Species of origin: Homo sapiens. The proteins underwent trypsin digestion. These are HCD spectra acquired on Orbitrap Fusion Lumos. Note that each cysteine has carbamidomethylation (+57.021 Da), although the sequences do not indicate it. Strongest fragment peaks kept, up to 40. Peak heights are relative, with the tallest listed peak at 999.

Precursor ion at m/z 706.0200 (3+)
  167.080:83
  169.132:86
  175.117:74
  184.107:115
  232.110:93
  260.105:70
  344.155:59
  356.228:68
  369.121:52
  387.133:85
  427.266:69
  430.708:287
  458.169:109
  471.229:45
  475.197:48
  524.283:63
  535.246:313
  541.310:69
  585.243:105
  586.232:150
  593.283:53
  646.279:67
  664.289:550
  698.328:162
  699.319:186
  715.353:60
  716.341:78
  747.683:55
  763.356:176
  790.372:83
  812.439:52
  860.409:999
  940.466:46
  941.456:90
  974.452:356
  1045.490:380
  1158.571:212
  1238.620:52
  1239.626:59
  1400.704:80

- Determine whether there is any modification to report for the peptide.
  Yes. Reportable: a diglycine remnant of ubiquitin on K8.

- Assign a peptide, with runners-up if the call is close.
  1. QMSGAQIK(gg)IANPVEGSTDR, probability 99%

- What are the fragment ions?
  [(175.117, "y1"), (232.110, "a2"), (260.105, "b2"), (344.155, "int SGAQ"), (356.228, "int IK(gg)"), (387.133, "b4-NH3"), (427.266, "int K(gg)IA"), (430.708, "y8++"), (458.169, "b5-NH3"), (471.229, "b8-NH3++"), (475.197, "b5"), (535.246, "y5"), (541.310, "int K(gg)IAN"), (585.243, "b6-H2O"), (586.232, "b6-NH3"), (646.279, "y6-H2O"), (664.289, "y6"), (698.328, "b7-H2O"), (716.341, "b7"), (763.356, "y7"), (860.409, "y8"), (940.466, "b8-H2O"), (941.456, "b8-NH3"), (974.452, "y9"), (1045.490, "y10"), (1158.571, "y11"), (1238.620, "b11-H2O"), (1239.626, "b11-H2O isotope"), (1400.704, "y12")]

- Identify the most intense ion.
  Peak m/z 860.409 -> y8: the last 8 residues (PVEGSTDR), charge 1+.

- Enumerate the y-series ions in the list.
  y1, y5, y6, y7, y8, y9, y10, y11 and y12.

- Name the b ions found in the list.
  b2, b5 and b7.